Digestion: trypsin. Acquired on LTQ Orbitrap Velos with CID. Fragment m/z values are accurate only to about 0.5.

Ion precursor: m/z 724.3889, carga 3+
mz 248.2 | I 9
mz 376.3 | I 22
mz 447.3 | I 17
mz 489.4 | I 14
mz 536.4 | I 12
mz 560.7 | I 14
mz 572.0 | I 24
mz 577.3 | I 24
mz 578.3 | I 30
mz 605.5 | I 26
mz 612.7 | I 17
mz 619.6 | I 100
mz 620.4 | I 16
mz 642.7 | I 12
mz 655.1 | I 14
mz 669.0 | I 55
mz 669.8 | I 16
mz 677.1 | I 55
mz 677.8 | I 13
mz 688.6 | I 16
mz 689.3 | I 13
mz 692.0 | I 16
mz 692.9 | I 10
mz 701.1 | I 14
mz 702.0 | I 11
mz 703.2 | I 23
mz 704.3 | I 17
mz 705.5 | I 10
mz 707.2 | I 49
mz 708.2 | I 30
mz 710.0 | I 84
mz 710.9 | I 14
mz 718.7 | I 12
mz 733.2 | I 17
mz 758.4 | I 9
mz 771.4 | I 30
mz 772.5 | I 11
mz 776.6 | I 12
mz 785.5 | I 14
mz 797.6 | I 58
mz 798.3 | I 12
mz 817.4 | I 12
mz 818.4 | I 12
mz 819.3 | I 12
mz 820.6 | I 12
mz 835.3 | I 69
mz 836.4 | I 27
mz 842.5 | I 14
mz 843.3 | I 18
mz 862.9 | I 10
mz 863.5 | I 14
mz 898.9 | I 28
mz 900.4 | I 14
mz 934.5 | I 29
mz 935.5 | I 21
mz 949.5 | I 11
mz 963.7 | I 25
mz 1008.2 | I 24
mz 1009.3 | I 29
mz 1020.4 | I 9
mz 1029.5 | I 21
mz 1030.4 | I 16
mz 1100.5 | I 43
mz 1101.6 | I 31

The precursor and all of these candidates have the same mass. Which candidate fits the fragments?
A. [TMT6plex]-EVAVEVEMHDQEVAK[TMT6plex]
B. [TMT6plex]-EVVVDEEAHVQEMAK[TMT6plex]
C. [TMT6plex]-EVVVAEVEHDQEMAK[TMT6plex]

B. Matches among the b and y ions: 6 for A, 20 for B and 11 for C.

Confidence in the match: firm
Peak labels:
b9++ 619.6
y5 835.3
b12++ 797.6
b10++ 669.0
y4 707.2
b8 1100.5
b8 iso1 1101.6
y3 578.3
b5 771.4
y6 934.5
y5 iso1 836.4
y8++ or y13+++ 572.0
y1 376.3
b7 1029.5
y6 iso1 935.5
y2 447.3
b7 iso1 1030.4
y10++ 701.1
b6 900.4
y4-H2O 689.3
y5-H2O 817.4
y7++ 536.4
b5 iso1 772.5
b13++ 862.9
y11++ 758.4